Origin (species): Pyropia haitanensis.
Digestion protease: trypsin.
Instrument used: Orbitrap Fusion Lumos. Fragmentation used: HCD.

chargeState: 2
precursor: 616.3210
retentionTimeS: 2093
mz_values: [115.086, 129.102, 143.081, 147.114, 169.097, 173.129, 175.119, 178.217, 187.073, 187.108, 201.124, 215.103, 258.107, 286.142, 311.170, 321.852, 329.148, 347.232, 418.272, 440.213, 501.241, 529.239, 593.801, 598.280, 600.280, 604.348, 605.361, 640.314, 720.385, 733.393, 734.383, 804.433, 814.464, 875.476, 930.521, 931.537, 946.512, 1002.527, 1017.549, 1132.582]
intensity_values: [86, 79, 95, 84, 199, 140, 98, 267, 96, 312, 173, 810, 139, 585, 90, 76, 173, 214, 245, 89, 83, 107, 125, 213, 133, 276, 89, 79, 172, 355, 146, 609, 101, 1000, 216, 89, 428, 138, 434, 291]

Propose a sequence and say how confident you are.
VDAAAAEWASLK, 99%

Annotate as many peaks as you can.
115.086 (int(AA-CO)), 129.102 (y1-H2O), 143.081 (int(AA)), 147.114 (y1), 173.129 (int(SL-CO)), 187.073 (int(DA)), 187.108 (a2), 201.124 (int(SL)), 215.103 (b2), 286.142 (b3), 329.148 (int(DAAA)), 347.232 (y3), 418.272 (y4), 604.348 (y5), 733.393 (y6), 804.433 (y7), 875.476 (y8), 946.512 (y9), 1017.549 (y10), 1132.582 (y11)